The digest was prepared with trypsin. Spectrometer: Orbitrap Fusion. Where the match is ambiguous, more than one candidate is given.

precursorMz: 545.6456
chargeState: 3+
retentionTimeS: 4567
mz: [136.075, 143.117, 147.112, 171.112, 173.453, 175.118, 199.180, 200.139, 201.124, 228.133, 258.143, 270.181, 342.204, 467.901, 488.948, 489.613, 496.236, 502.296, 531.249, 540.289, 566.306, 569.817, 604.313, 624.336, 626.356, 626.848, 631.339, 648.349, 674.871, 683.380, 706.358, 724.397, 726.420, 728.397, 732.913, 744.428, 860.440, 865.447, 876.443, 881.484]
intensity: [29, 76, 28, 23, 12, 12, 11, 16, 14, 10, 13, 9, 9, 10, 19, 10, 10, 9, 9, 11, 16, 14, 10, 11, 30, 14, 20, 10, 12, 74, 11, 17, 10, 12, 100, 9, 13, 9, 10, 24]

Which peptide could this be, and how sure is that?
GIVNLEKHIENIQK (confident)

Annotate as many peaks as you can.
147.112	y1
502.296	y4
631.339	y5
744.428	y6
881.484	y7
569.817	y9(2+)
683.380	y11(2+)
732.913	y12(2+)
171.112	b2
270.181	b3
626.356	b6
624.336	b11(2+)
258.143	y2-17
726.420	y6-18
674.871	y11-17(2+)
724.397	y12-17(2+)
143.117	a2
200.139	int(NL-28)
228.133	int(NL)

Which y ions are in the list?
y1, y4, y5, y6, y7, y9, y11 and y12.